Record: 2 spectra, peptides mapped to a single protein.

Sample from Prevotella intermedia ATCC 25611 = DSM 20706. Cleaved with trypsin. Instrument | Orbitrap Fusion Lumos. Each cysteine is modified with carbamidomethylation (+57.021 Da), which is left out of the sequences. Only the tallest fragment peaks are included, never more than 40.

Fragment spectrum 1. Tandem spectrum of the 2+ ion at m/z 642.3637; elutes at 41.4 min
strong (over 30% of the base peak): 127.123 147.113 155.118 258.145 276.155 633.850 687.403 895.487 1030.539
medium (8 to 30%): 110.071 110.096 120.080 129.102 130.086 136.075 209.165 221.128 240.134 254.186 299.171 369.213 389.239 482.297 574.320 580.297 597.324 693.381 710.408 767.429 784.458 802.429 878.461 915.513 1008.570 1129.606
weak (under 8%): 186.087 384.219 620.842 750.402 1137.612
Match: (+26)-KVDIDLGQIEK [90%]
Ions assigned:
* 147.11 = y1
* 276.16 = y2
* 389.24 = y3
* 574.32 = y5
* 687.40 = y6
* 802.43 = y7
* 915.51 = y8
* 1030.54 = y9
* 1129.61 = y10
* 155.12 = b1
* 254.19 = b2
* 369.21 = b3
* 482.30 = b4
* 597.32 = b5
* 710.41 = b6
* 767.43 = b7
* 384.22 = b7^2+
* 895.49 = b8
* 1008.57 = b9
* 1137.61 = b10
* 129.10 = y1-18
* 130.09 = y1-17
* 258.15 = y2-18
* 580.30 = b5-17
* 693.38 = b6-17
* 750.40 = b7-17
* 878.46 = b8-17
* 127.12 = a1
* 633.85 = precursor-17^2+
* 186.09 = internal GQ
* 299.17 = internal LGQ

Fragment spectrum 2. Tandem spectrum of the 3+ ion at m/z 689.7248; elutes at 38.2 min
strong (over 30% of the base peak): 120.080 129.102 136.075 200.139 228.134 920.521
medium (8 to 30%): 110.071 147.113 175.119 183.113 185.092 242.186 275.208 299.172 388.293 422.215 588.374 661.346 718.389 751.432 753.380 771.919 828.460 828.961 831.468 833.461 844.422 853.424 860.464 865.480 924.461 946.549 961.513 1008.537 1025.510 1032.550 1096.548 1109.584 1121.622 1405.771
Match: NLAIIHNGIIE(me)NYAEIKK [90%]
Ions assigned:
* 147.11 = y1
* 275.21 = y2
* 388.29 = y3
* 588.37 = y5
* 751.43 = y6
* 865.48 = y7
* 1008.54 = y8
* 1121.62 = y9
* 1405.77 = y12
* 771.92 = y13^2+
* 828.46 = y14^2+
* 920.52 = y16^2+
* 228.13 = b2
* 299.17 = b3
* 833.46 = b8
* 946.55 = b9
* 129.10 = y1-18
* 200.14 = a2
* 242.19 = internal IK
* 422.22 = internal IHNG
* 110.07 = immonium H
* 136.08 = immonium Y
* 828.96 = y14^2+ isotope

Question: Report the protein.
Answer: Glutamine--fructose-6-phosphate aminotransferase [isomerizing] (glmS, A0A1P8JKJ2).

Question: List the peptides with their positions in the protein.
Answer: NLAIIHNGIIENYAEIKK (96-113), KVDIDLGQIEK (241-251).

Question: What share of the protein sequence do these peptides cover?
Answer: A total of 29 of 615 residues (5%).